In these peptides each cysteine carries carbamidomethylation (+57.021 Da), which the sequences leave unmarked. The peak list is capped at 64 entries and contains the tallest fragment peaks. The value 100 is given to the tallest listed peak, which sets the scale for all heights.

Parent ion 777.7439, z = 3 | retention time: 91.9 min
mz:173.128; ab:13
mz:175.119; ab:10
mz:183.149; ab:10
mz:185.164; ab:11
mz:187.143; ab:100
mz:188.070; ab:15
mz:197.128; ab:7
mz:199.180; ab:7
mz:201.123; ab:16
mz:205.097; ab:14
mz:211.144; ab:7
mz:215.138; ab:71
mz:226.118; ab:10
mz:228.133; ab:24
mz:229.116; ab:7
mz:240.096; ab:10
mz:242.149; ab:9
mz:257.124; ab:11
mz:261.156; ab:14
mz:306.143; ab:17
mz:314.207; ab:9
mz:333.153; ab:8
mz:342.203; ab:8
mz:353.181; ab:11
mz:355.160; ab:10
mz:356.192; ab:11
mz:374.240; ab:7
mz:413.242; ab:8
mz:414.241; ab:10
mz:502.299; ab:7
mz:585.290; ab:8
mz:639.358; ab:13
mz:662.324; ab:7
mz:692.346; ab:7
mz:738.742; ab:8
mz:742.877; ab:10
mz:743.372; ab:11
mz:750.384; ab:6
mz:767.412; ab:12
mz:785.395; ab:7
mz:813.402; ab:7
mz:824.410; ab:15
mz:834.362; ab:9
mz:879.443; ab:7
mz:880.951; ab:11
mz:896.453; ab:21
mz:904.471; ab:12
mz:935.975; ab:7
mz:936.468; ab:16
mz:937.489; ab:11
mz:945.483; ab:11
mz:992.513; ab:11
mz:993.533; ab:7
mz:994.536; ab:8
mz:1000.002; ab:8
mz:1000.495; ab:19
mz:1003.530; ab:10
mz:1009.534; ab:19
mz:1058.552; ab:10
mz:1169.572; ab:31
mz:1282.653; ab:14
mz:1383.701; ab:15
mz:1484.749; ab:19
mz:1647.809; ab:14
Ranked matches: {"TLVQQLYTTLCIEQHQLNK as its M+1 isotope": "90%"}
Modified residues: only the fixed ones
Protein match: Calcium uniporter protein, mitochondrial (MCU, Q8NE86)
Position in protein: 181-199
Ion assignments:
m/z 261.156: y2+
m/z 374.240: y3+
m/z 502.299: y4+
m/z 639.358: y5+
m/z 767.412: y6+
m/z 896.453: y7+
m/z 1009.534: y8+
m/z 1169.572: y9+
m/z 585.290: y9++
m/z 1282.653: y10+
m/z 1383.701: y11+
m/z 692.346: y11++
m/z 1484.749: y12+
m/z 742.877: y12++
m/z 1647.809: y13+
m/z 824.410: y13++
m/z 880.951: y14++
m/z 1058.552: y17++
m/z 215.138: b2+
m/z 314.207: b3+
m/z 750.384: y6-NH3+
m/z 992.513: y8-NH3+
m/z 935.975: y15-H2O++
m/z 936.468: y15-NH3++
m/z 1000.002: y16-H2O++
m/z 1000.495: y16-NH3++
m/z 197.128: b2-H2O+
m/z 187.143: a2+
m/z 228.133: internal VQ
m/z 242.149: internal QL
m/z 257.124: internal QQ
m/z 356.192: internal VQQ
m/z 743.372: y12++ 13C

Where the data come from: Sample origin: Homo sapiens. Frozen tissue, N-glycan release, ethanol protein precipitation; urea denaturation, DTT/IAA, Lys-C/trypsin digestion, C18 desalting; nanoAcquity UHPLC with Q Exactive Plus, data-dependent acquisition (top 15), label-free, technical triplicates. Experimental condition: material: lung tissue; clinical group: lung adenocarcinoma tumor; method: nanoLC-MS/MS, Q Exactive Plus, data-dependent, label-free. Proteolytic enzyme: trypsin. Which fragmentation method? HCD.